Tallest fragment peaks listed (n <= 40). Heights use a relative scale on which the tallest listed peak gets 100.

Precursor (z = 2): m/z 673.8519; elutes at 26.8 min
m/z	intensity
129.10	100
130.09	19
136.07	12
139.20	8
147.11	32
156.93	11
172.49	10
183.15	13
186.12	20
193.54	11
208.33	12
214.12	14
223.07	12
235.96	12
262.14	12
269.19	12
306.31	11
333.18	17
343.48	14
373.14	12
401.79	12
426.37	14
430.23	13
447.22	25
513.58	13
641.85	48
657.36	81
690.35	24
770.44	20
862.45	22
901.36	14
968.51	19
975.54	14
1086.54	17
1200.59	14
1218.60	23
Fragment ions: 147.11: y1 +K; 262.14: y2 +D; 333.18: y3 +A; 447.22: y4 +N; 657.36: y6 +PL; 770.44: y7 +L; 1218.60: y11; 430.23: b4; 690.35: b6 +M(+15.99)L; 1200.59: b11; 129.10: y1-H2O; 130.09: y1-NH3; 968.51: y9-CH4SO; 641.85: p-CH4SO^2
Shortlist:
#1 KSVDM(+15.99)LPLNADK [0.99]
Chemical formula: C57H99N15O20S
Matched intensity: 61%
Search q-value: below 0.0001
Species: Flavobacterium johnsoniae

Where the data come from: Sample origin: Flavobacterium johnsoniae UW101. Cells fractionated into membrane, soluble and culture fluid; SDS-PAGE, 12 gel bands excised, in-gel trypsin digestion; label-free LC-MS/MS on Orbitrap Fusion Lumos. Recorded for this sample: strain: UW101; extract: SDS-PAGE gel bands, trypsin digest. Peptides were produced with trypsin as the protease. Analysis was carried out on Orbitrap Fusion Lumos.